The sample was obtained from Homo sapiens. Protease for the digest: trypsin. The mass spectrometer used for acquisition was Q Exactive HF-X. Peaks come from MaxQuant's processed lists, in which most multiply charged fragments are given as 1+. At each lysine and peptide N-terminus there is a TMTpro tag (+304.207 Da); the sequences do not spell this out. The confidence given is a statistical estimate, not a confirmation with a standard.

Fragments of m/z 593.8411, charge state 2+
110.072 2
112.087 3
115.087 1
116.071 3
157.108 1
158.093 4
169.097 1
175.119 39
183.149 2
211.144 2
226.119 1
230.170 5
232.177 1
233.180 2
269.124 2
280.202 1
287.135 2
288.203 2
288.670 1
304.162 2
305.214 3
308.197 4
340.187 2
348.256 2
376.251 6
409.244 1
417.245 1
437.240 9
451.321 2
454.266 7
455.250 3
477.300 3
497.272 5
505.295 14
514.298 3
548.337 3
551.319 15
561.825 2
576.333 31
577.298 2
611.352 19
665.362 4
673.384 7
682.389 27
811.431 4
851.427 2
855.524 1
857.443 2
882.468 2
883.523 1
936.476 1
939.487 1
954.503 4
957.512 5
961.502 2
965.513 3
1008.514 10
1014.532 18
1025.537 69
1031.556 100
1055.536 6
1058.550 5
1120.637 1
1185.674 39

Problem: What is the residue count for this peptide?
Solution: Residue count: 8.

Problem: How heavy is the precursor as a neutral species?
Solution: Mass (neutral) 1185.668 Da, computed as (m/z − 1.00728) × 2.

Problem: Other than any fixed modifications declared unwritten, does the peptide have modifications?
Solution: No, none.

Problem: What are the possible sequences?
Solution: AEAPPLER
Estimated probability: 0.99

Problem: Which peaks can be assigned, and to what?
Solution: 175.119 = y1 +R; 304.162 = y2 +E; 417.245 = y3 +L; 514.298 = y4 +P; 611.352 = y5 +P; 682.389 = y6 +A; 811.431 = y7 +E; 376.251 = b1 +A; 505.295 = b2 +E; 576.333 = b3 +A; 673.384 = b4 +P; 883.523 = b6 +PL; 157.108 = y1-H2O; 158.093 = y1-NH3; 287.135 = y2-NH3; 497.272 = y4-NH3; 665.362 = y6-NH3; 348.256 = a1; 477.300 = a2; 548.337 = a3; 855.524 = a6; 308.197 = int PPL; 340.187 = int PLE; 437.240 = int PPLE; 112.087 = Imm-R-NH3; 305.214 = intact tag

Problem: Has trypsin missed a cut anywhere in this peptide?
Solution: Missed cleavages: none.

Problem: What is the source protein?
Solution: Interferon-inducible double-stranded RNA-dependent protein kinase activator A (PRKRA, O75569), residues 8 to 15.

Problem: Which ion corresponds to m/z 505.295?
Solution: Peak at m/z 505.295, assigned b2: the first 2 residues (AE), charge 1+.